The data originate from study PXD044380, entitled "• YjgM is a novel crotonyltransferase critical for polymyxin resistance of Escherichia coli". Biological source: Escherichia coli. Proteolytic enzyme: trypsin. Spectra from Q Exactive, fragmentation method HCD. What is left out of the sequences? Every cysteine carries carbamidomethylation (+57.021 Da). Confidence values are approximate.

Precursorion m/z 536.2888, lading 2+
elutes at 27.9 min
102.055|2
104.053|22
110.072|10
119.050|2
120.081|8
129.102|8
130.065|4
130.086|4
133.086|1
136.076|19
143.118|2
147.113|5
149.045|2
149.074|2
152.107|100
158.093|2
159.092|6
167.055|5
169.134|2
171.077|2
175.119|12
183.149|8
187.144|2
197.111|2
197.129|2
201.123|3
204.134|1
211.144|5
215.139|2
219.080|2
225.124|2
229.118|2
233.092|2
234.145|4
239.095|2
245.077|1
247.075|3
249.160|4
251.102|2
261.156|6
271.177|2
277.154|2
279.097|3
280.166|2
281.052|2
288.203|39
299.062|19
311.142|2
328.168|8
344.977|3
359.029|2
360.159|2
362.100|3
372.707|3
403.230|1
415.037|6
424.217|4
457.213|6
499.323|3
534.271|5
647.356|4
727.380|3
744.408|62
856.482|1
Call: MK[+68.0262]PIMDLR, probable
Modifications: crotonylation on K2
Theoretical neutral mass: 1070.5617 Da
Precursor mass error: +1.3 ppm
Explained intensity: 38%
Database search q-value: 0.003
Protein: Dihydrolipoyllysine-residue succinyltransferase component of 2-oxoglutarate dehydrogenase complex (sucB, P0AFG7)
Organism: Escherichia coli
Specificity: one end was not made by the enzyme
Fragment ions:
* 104.053 = immonium M
* 158.093 = y(1)-NH3+
* 175.119 = y(1)+
* 271.177 = y(2)-NH3+
* 288.203 = y(2)+
* 311.142 = b(2)-NH3+
* 328.168 = b(2)+
* 360.159 = internal-IMD
* 372.707 = y(6)++
* 403.230 = y(3)+
* 457.213 = internal-PIMD
* 534.271 = y(4)+
* 647.356 = y(5)+
* 727.380 = y(6)-NH3+
* 744.408 = y(6)+